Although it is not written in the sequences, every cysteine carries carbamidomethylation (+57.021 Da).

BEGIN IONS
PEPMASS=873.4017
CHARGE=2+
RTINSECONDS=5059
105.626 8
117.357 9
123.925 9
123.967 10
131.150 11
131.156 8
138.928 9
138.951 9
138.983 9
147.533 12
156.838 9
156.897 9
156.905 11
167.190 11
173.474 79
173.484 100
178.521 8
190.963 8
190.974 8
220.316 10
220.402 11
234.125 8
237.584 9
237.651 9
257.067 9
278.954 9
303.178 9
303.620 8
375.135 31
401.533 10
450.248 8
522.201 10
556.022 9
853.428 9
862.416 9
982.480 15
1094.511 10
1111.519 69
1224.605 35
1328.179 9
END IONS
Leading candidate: MENFIEEQQFFAGR
Match confidence: 99%
Alternatives: none
PTMs: none; Elemental formula: C78H112N20O24S; Theoretical neutral mass: 1744.7879 Da; Precursor error: +0.5 ppm; Explained intensity: 29%; Bonds covered: 7 of 13; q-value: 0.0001; Organism: Nitratidesulfovibrio vulgaris; Observed mass: 1744.789 Da; Order not fixed by the main ion series: M1-N3, Q8-F10, A12-R14
Assignments:
303.178  y3
450.248  y4
853.428  y7
982.480  y8
1111.519  y9
1224.605  y10
375.135  b3
522.201  b4

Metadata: In terms of species, the sample is from Nitratidesulfovibrio vulgaris str. Hildenborough. Experimental condition: strain: Hildenborough DSM 644; material: whole cell pellet; treatment: no sulfamethoxazole; dose: 0 µM; medium: hydrogen, acetate, sulfate; time: day 31, late stationary phase; extract: tryptic digest of crude extract. Enzymatic digestion was performed using trypsin. Fragmentation was carried out by HCD, with Orbitrap Fusion as the instrument.